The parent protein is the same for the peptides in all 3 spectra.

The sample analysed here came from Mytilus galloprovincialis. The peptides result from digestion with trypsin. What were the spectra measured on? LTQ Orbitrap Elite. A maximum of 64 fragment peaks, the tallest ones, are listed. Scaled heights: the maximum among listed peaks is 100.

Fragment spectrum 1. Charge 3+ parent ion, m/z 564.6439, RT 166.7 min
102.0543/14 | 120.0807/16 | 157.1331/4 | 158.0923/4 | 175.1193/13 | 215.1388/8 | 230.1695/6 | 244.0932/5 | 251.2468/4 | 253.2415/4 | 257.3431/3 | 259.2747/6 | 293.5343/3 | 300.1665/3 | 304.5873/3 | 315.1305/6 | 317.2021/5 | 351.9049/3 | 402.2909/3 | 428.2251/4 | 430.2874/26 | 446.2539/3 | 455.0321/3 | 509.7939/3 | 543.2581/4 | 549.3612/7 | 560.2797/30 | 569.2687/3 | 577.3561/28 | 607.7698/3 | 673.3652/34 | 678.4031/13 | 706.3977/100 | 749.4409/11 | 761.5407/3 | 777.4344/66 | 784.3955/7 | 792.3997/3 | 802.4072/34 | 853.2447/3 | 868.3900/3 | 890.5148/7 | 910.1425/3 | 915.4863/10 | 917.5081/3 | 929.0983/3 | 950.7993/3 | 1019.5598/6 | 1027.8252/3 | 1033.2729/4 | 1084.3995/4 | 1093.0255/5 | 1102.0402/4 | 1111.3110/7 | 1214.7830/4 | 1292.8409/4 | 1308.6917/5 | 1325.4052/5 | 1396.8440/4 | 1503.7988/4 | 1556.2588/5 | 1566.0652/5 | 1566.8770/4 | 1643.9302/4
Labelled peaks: 102.0543 -> E immonium; 120.0807 -> F immonium; 158.0923 -> y1-NH3; 175.1193 -> y1; 230.1695 -> cleaved tag; 244.0932 -> internal DQ; 300.1665 -> y3-NH3; 315.1305 -> internal DQA; 317.2021 -> b1; 402.2909 -> a2; 428.2251 -> y4-NH3; 430.2874 -> b2; 543.2581 -> y5-NH3; 549.3612 -> a3; 560.2797 -> y5; 577.3561 -> b3; 673.3652 -> y6; 678.4031 -> a4; 706.3977 -> b4; 749.4409 -> a5; 777.4344 -> b5; 784.3955 -> y7-H2O; 802.4072 -> y7; 890.5148 -> b6; 915.4863 -> y8; 1019.5598 -> b7
Peptide call: (+229.16)-SLFEAIEIDQAAR
Reliability: 0.99

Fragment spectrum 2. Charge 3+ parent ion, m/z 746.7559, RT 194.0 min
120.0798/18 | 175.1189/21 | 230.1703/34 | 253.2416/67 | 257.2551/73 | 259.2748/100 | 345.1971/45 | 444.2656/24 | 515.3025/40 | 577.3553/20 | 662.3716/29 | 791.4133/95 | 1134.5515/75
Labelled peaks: 120.0798 -> F immonium; 175.1189 -> y1; 230.1703 -> cleaved tag; 345.1971 -> b1; 444.2656 -> b2; 515.3025 -> b3; 662.3716 -> b4; 791.4133 -> b5; 1134.5515 -> b8
Peptide call: (+229.16)-DVAFEVEDLQAIFK(+229.16)R
Reliability: 0.99

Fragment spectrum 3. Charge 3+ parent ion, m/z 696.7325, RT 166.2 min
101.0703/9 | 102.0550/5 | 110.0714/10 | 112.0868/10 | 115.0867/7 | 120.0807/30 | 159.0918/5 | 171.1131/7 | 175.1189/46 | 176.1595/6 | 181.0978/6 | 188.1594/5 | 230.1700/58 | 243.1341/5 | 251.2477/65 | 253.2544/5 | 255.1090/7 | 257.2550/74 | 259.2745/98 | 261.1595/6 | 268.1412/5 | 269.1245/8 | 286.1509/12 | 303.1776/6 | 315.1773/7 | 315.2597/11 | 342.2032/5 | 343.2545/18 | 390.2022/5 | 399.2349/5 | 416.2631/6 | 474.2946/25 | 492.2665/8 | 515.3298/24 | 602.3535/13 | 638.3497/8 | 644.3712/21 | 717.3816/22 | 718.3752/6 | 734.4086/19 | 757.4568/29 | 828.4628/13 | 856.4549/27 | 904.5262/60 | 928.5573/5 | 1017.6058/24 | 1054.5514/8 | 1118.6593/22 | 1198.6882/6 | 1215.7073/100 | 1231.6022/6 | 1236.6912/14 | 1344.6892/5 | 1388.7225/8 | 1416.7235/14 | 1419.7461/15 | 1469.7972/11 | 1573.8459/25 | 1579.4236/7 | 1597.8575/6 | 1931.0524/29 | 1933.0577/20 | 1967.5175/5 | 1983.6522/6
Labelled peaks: 101.0703 -> Q immonium; 102.0550 -> E immonium; 112.0868 -> R-NH3 immonium; 120.0807 -> F immonium; 175.1189 -> y1; 230.1700 -> cleaved tag; 243.1341 -> internal LE; 261.1595 -> internal LF; 286.1509 -> y2-NH3; 303.1776 -> y2; 315.2597 -> a1; 342.2032 -> internal LEV; 343.2545 -> b1; 390.2022 -> internal FLE; 399.2349 -> y3-NH3; 416.2631 -> y3; 474.2946 -> b2; 515.3298 -> y4; 602.3535 -> b3; 644.3712 -> y5; 717.3816 -> b4; 757.4568 -> y6; 828.4628 -> b12-NH3 2+; 856.4549 -> b5-NH3; 904.5262 -> y7; 1017.6058 -> y8; 1054.5514 -> b7-NH3; 1118.6593 -> y9; 1198.6882 -> y10-NH3; 1215.7073 -> y10; 1597.8575 -> y13-NH3
Peptide call: (+229.16)-IMQDRPTLFLEVIQR
Reliability: 0.99

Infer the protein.
4-hydroxyphenylpyruvate dioxygenase (MGAL_10B086676, A0A8B6BF89).

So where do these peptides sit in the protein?
DVAFEVEDLQAIFKR (14-28), IMQDRPTLFLEVIQR (255-269), SLFEAIEIDQAAR (282-294).

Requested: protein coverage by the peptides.
Out of 297 residues, 43; that is 14%.